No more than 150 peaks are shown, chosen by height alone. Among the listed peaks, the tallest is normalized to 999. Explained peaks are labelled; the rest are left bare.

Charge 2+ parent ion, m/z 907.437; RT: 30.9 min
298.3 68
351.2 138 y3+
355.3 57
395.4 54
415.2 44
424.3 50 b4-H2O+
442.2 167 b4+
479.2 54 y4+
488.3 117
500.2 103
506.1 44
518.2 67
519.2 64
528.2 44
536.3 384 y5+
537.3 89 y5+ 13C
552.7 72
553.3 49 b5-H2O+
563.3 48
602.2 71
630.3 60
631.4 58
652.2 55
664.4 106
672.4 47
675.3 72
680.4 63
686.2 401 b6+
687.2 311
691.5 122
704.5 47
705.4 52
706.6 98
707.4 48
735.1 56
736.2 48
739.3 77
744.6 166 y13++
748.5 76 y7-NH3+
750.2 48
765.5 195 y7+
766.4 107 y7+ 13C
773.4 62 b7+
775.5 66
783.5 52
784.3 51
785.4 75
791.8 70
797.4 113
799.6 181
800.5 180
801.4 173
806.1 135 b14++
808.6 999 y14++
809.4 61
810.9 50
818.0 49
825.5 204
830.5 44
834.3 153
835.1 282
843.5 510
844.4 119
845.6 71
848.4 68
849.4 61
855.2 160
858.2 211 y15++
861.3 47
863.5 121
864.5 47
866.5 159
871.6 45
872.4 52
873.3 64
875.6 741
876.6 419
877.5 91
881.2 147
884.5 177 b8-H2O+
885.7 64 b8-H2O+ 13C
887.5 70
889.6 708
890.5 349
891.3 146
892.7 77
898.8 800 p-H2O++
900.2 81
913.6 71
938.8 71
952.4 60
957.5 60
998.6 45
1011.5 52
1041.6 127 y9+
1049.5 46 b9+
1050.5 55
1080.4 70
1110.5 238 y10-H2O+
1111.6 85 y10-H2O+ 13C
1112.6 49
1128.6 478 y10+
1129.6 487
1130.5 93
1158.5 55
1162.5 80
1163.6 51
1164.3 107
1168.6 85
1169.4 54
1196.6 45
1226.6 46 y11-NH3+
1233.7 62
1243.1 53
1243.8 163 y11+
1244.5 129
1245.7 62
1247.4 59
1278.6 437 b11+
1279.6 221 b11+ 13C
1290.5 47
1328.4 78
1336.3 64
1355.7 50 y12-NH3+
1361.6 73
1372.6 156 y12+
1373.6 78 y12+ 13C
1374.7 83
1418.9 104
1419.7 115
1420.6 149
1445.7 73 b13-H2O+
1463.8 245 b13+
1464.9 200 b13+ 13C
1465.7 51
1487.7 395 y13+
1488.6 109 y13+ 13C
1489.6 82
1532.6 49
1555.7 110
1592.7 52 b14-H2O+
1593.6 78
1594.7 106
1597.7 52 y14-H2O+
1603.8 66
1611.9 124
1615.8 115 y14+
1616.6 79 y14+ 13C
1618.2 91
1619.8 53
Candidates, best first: {"VVKDEDSEFNDGKFGK": "high"}
Mods: none
Elemental formula: C79H120N20O29
Bond coverage: 12 of 15
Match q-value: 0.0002
Protein match: ATP-dependent zinc metalloprotease FtsH (ftsH, A0A0H3KEJ6)
Species: Staphylococcus aureus
Precursor neutral mass: 1812.859 Da
Residues the ladder does not order: E8-F9, N10-D11, G15-K16

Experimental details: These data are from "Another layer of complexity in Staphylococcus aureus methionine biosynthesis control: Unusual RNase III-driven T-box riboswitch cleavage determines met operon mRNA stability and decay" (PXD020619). The sample under study is from Staphylococcus aureus subsp. aureus str. Newman. The digest was prepared with trypsin. Fragmentation by CID. Fragment masses are of low resolution, good to about 0.5 m/z.